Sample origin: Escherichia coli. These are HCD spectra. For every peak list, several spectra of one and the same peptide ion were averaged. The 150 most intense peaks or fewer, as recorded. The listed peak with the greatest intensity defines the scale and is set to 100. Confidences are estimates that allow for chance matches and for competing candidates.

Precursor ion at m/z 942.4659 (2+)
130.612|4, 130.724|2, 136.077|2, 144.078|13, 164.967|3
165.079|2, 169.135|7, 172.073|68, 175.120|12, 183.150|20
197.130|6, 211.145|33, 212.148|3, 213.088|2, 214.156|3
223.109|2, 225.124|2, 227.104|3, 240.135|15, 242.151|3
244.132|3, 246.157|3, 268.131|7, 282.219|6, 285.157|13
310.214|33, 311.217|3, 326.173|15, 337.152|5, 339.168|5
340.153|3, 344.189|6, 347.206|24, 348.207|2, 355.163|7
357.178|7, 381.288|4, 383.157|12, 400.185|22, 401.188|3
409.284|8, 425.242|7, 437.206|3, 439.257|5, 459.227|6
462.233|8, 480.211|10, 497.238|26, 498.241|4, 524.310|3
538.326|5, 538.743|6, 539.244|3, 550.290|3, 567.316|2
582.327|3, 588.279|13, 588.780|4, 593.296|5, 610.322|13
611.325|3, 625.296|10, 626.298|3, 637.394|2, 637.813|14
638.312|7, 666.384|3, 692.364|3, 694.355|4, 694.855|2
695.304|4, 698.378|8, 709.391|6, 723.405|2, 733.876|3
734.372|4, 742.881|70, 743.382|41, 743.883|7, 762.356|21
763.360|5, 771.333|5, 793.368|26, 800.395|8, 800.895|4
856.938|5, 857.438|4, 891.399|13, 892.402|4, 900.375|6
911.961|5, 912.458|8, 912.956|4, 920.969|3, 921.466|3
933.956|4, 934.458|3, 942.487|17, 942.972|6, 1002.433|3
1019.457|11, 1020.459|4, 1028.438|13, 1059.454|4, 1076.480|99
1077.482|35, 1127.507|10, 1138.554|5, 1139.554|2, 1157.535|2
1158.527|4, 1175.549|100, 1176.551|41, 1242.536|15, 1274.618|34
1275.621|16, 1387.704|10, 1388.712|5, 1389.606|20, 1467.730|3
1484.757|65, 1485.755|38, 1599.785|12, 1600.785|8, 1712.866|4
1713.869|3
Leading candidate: [+43.0058]-QLDPLVVGQEHYDTAR
ID confidence: high
Calculated monoisotopic mass: 1882.9173 Da
Matched intensity: 80%
Organism: Escherichia coli
Explained peaks:
136.077 imm(Y)
144.078 a1
172.073 b1
175.120 y1
183.150 int(PL-CO)
211.145 int(PL)
212.148 int(PL) isotope
213.088 int(DP)
246.157 y2
268.131 b2-NH3
285.157 b2
310.214 int(PLV)
311.217 int(PLV) isotope
326.173 int(LDP)
347.206 y3
348.207 y3 isotope
383.157 b3-NH3
400.185 b3
401.188 b3 isotope
409.284 int(PLVV)
425.242 int(DPLV)
439.257 int(LDPL)
462.233 y4
480.211 b4-NH3
497.238 b4
498.241 b4 isotope
538.743 y9^2+
539.244 y9^2+ isotope
582.327 a5
588.279 y10^2+
588.780 y10^2+ isotope
593.296 b5-NH3
610.322 b5
611.325 b5 isotope
625.296 y5
626.298 y5 isotope
637.813 y11^2+
638.312 y11^2+ isotope
692.364 b6-NH3
694.355 y12^2+
694.855 y12^2+ isotope
709.391 b6
733.876 y13-H2O^2+
734.372 y13-NH3^2+
742.881 y13^2+
743.382 y13^2+ isotope
743.883 y13^2+ 2nd isotope
762.356 y6
763.360 y6 isotope
800.395 y14^2+
800.895 y14^2+ isotope
856.938 y15^2+
857.438 y15^2+ isotope
891.399 y7
892.402 y7 isotope
933.956 precursor-NH3^2+
934.458 precursor-NH3^2+ isotope
1002.433 y8-NH3
1019.457 y8
1020.459 y8 isotope
1059.454 y9-NH3
1076.480 y9
1077.482 y9 isotope
1157.535 y10-H2O
1158.527 y10-NH3
1175.549 y10
1176.551 y10 isotope
1274.618 y11
1275.621 y11 isotope
1387.704 y12
1388.712 y12 isotope
1467.730 y13-NH3
1484.757 y13
1485.755 y13 isotope
1599.785 y14
1600.785 y14 isotope
1712.866 y15
1713.869 y15 isotope